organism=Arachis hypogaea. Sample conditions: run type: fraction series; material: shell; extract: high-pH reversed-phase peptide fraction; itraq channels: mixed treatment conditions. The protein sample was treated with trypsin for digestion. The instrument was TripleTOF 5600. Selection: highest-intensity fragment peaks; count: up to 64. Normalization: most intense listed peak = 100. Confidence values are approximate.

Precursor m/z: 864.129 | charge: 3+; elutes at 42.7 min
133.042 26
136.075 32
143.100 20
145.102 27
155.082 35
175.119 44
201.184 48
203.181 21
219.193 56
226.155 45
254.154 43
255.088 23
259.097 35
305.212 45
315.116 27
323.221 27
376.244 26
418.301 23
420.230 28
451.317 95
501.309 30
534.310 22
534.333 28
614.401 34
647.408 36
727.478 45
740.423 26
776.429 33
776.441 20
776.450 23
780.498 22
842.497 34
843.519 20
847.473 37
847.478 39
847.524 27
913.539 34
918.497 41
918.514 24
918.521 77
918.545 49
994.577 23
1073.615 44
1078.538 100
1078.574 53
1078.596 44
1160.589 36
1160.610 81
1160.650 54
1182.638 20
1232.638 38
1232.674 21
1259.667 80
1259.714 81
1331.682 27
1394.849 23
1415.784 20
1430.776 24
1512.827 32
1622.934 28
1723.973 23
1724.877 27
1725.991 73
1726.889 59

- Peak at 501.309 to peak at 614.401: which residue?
  The difference is 113.092, which corresponds to leucine or isoleucine (L/I), residue mass 113.084.

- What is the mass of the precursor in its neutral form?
  Subtract 1.00728 from the m/z and multiply the result by 3: 2589.365 Da.

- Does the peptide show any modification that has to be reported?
  Yes, record an iTRAQ 8-plex tag on the N-terminus, carbamidomethylation on C7 and carbamidomethylation on C13.

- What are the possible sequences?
  1) (+304.21)-TQLEAAC(+57.02)PGVVSC(+57.02)ADILALAAR, 0.99

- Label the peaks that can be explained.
  133.04 = imm(C(cam)); 175.12 = y1; 305.21 = whole tag; 501.31 = y5; 534.31 = b2; 614.40 = y6; 647.41 = b3; 727.48 = y7; 776.45 = b4; 842.50 = y8; 847.48 = b5; 913.54 = y9; 918.52 = b6; 1078.54 = b7; 1160.61 = y11; 1232.64 = b9; 1259.67 = y12; 1331.68 = b10; 1415.78 = y14; 1430.78 = b11; 1512.83 = y15; 1726.89 = y17-NH3

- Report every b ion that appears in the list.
  b2, b3, b4, b5, b6, b7, b9, b10 and b11.

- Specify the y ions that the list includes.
  y1, y5, y6, y7, y8, y9, y11, y12, y14 and y15.

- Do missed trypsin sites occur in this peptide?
  It has none.

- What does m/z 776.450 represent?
  m/z: 776.450 | Ion: b4 | Description: the first 4 residues (TQLE), charge 1+